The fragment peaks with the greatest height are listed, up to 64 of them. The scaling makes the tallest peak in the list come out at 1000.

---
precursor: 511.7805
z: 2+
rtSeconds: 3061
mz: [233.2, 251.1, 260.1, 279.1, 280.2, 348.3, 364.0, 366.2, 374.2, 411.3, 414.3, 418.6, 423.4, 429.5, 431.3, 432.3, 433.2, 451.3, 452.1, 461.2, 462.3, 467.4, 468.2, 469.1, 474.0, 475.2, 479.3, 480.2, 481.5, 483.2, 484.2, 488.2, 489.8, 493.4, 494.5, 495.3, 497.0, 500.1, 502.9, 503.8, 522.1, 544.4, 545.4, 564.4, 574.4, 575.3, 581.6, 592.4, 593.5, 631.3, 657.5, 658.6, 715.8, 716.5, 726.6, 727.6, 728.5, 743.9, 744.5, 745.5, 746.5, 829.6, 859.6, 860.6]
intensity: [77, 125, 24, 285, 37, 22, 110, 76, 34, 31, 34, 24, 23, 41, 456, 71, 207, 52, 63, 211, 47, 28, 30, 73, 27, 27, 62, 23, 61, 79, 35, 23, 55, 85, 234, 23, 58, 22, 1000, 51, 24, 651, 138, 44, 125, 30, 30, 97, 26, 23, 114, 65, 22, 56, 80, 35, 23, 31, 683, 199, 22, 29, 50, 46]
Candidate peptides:
1) YDSILGNLK: confident, 99%
Modified residues: none | Cleavages seen: 5 of 8 | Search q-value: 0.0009
Fragment annotation:
374.2: y3+
431.3: y4+
544.4: y5+
657.5: y6+
744.5: y7+
279.1: b2+
366.2: b3+
479.3: b4+
592.4: b5+
414.3: y4-NH3+
364.0: y7-H2O++
461.2: b4-H2O+
574.4: b5-H2O+
631.3: b6-H2O+
251.1: a2+
502.9: parent-H2O++
432.3: y4+ isotope
462.3: b4-H2O+ isotope
480.2: b4+ isotope
545.4: y5+ isotope
575.3: b5-H2O+ isotope
593.5: b5+ isotope
658.6: y6+ isotope
745.5: y7+ isotope

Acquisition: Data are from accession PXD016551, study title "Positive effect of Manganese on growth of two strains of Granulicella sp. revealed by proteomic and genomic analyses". Species sampled: Granulicella sp. Recorded for this sample: strain: WH15; genome: CP042596; material: cells (cytosolic protein extract); time: day 4 of growth; medium: PSYL5 medium. The peptides come from proteins digested with trypsin. Spectra from LTQ Orbitrap Velos, fragmentation method CID. Fragment tolerance: 0.5 m/z.